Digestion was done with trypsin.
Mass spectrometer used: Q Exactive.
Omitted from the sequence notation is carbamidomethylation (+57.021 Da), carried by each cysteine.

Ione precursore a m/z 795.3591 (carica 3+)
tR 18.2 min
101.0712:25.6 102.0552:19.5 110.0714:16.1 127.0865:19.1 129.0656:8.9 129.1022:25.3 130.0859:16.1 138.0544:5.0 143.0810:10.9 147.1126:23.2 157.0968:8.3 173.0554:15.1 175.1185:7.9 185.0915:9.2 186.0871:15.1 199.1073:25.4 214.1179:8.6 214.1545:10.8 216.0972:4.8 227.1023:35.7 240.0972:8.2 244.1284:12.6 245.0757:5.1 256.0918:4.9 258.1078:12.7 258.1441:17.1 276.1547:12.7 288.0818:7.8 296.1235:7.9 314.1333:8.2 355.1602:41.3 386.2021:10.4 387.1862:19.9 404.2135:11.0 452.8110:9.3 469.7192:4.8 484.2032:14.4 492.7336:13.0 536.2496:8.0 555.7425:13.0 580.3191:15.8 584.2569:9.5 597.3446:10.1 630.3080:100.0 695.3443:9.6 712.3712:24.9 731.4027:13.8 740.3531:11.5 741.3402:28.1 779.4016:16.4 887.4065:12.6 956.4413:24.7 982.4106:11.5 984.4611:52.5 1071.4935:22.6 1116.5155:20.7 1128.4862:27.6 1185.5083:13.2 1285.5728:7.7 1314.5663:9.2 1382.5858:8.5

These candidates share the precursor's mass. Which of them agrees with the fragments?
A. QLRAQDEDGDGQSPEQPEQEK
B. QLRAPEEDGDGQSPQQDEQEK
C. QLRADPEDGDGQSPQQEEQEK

(A)
Tally of matched b and y ions: 14 for A, 4 for B and 4 for C.

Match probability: 99%
Ions assigned: y1 (147.1126), y2 (276.1547), y3 (404.2135), y5 (630.3080), y7 (887.4065), y8 (984.4611), y8^2+ (492.7336), y9 (1071.4935), y9^2+ (536.2496), b5 (597.3446), b6 (712.3712), b8 (956.4413), b10 (1128.4862), b11 (1185.5083), y1-18 (129.1022), y1-17 (130.0859), y2-18 (258.1441), y3-18 (386.2021), y3-17 (387.1862), y6-18 (740.3531), y6-17 (741.3402), b5-17 (580.3191), b6-17 (695.3443), b8-18^2+ (469.7192), b10-18^2+ (555.7425), b11-18^2+ (584.2569), b13-18 (1382.5858), b18-17^2+ (982.4106), a1 (101.0712), a2 (214.1545), internal SP-28 (157.0968), internal DG (173.0554), internal SP (185.0915), internal GQ (186.0871), internal PE-28 (199.1073), internal QS (216.0972), internal PE (227.1023), internal EQ-18 (240.0972), internal DE (245.0757), internal EQ (258.1078), internal DGD (288.0818), internal SPE-18 (296.1235), internal SPE (314.1333), internal PEQ (355.1602), internal EQPE (484.2032), immonium E (102.0552)